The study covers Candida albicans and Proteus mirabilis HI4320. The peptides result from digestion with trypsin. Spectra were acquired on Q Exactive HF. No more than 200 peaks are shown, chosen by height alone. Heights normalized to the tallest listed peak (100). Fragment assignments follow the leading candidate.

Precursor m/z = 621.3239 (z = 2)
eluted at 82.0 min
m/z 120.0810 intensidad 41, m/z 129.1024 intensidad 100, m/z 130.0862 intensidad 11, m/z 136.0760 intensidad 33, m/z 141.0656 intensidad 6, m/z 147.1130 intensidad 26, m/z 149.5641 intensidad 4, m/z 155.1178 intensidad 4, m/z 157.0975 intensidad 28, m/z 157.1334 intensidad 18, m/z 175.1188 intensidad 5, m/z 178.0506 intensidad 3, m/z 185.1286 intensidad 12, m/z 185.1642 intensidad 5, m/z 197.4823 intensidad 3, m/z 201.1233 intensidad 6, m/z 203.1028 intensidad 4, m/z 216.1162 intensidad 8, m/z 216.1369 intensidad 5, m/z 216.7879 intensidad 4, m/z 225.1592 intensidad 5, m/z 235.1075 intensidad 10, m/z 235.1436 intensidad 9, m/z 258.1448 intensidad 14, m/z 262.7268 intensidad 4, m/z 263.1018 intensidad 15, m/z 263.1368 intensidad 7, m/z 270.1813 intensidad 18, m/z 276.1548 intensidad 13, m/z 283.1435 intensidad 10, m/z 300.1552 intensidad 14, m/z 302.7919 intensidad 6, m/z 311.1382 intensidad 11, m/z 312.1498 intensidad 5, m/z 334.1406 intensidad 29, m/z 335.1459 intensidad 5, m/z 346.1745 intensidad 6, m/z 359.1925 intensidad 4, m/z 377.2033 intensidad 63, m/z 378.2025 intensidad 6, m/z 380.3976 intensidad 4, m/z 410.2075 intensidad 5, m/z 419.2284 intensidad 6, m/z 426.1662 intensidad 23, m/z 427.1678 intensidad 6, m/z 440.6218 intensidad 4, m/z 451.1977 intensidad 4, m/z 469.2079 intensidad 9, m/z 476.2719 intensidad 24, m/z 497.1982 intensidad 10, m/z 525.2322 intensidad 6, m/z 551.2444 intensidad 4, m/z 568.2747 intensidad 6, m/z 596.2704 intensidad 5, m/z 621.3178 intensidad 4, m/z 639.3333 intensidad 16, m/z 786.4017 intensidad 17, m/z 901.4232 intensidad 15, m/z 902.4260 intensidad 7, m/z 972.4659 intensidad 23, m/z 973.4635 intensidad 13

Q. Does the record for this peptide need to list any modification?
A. No modification to report.

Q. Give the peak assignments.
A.
y1 +K	147.1130
y2 +E	276.1548
y3 +T	377.2033
y4 +V	476.2719
y5 +Y	639.3333
y6 +F	786.4017
y7 +D	901.4232
y8 +A	972.4659
b2 +GV	157.0975
b3 +I	270.1813
y1-NH3	130.0862
y2-H2O	258.1448
y3-H2O	359.1925
a2	129.1024
int(IA-CO)	157.1334
int(IA)	185.1286
int(VT)	201.1233
int(DF-CO)	235.1075
int(YV-CO)	235.1436
int(DF)	263.1018
int(YV)	263.1368
int(FY-CO)	283.1435
int(IAD)	300.1552
int(FY)	311.1382
int(ADF)	334.1406
int(FYV)	410.2075
int(DFY)	426.1662
int(DFYV)	525.2322
F immonium	120.0810
Y immonium	136.0760
int(ADF) M+1	335.1459
int(DFY) M+1	427.1678
y7 M+1	902.4260
y8 M+1	973.4635

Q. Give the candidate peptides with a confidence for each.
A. GVIADFYVTEK
Conf.: confident

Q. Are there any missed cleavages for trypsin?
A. Missed cleavages: none.

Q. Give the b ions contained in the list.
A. b2 and b3.